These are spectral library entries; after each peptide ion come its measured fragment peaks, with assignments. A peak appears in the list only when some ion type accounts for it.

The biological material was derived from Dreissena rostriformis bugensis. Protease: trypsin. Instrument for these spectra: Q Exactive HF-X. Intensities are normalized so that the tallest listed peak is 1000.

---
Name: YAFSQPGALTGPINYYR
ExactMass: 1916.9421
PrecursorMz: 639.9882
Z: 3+
ions:
  - mass: 101.07
    rel: 117
    assignment: "imm Q"
  - mass: 120.08
    rel: 1000
    assignment: "imm F"
  - mass: 136.08
    rel: 834
    assignment: "imm Y"
  - mass: 175.12
    rel: 289
    assignment: "y1"
  - mass: 207.11
    rel: 486
    assignment: "a2"
  - mass: 226.12
    rel: 322
    assignment: "internal PGA"
  - mass: 235.11
    rel: 489
    assignment: "b2"
  - mass: 268.17
    rel: 79
    assignment: "internal GPI"
  - mass: 325.19
    rel: 91
    assignment: "internal PIN"
  - mass: 339.20
    rel: 95
    assignment: "internal PGAL"
  - mass: 382.18
    rel: 89
    assignment: "b3"
  - mass: 413.22
    rel: 229
    assignment: "y6^2"
  - mass: 501.25
    rel: 152
    assignment: "y3"
  - mass: 579.26
    rel: 69
    assignment: "b5-H2O"
  - mass: 597.27
    rel: 185
    assignment: "b5"
  - mass: 615.29
    rel: 535
    assignment: "y4"
  - mass: 652.34
    rel: 165
    assignment: "y12-H2O^2"
  - mass: 728.37
    rel: 222
    assignment: "y5"
  - mass: 822.38
    rel: 115
    assignment: "b8"
  - mass: 825.42
    rel: 558
    assignment: "y6"
  - mass: 882.45
    rel: 753
    assignment: "y7"
  - mass: 983.49
    rel: 694
    assignment: "y8"
  - mass: 1078.56
    rel: 72
    assignment: "y9-H2O"
  - mass: 1321.71
    rel: 85
    assignment: "y12"
Confidence: firm, 99%

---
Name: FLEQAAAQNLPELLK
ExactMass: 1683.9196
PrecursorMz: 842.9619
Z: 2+
ions:
  - mass: 101.07
    rel: 128
    assignment: "imm Q"
  - mass: 102.06
    rel: 84
    assignment: "imm E"
  - mass: 120.08
    rel: 628
    assignment: "imm F"
  - mass: 129.10
    rel: 342
    assignment: "y1-H2O"
  - mass: 130.09
    rel: 121
    assignment: "y1-NH3"
  - mass: 147.11
    rel: 211
    assignment: "y1"
  - mass: 233.16
    rel: 738
    assignment: "a2"
  - mass: 260.20
    rel: 141
    assignment: "y2"
  - mass: 261.16
    rel: 458
    assignment: "b2"
  - mass: 311.13
    rel: 180
    assignment: "internal EQA-H2O"
  - mass: 329.14
    rel: 84
    assignment: "internal EQA"
  - mass: 340.19
    rel: 253
    assignment: "internal LPE"
  - mass: 373.28
    rel: 81
    assignment: "y3"
  - mass: 385.19
    rel: 76
    assignment: "internal AAQN"
  - mass: 390.20
    rel: 131
    assignment: "b3"
  - mass: 453.27
    rel: 83
    assignment: "internal LPEL"
  - mass: 518.26
    rel: 83
    assignment: "b4"
  - mass: 589.30
    rel: 100
    assignment: "b5"
  - mass: 599.38
    rel: 1000
    assignment: "y5"
  - mass: 712.46
    rel: 181
    assignment: "y6"
  - mass: 826.51
    rel: 223
    assignment: "y7"
  - mass: 859.43
    rel: 104
    assignment: "b8"
  - mass: 937.53
    rel: 140
    assignment: "y8-NH3"
  - mass: 954.56
    rel: 130
    assignment: "y8"
  - mass: 1025.60
    rel: 435
    assignment: "y9"
  - mass: 1096.63
    rel: 500
    assignment: "y10"
  - mass: 1167.67
    rel: 333
    assignment: "y11"
  - mass: 1278.71
    rel: 79
    assignment: "y12-NH3"
  - mass: 1295.73
    rel: 89
    assignment: "y12"
Confidence: good, 90%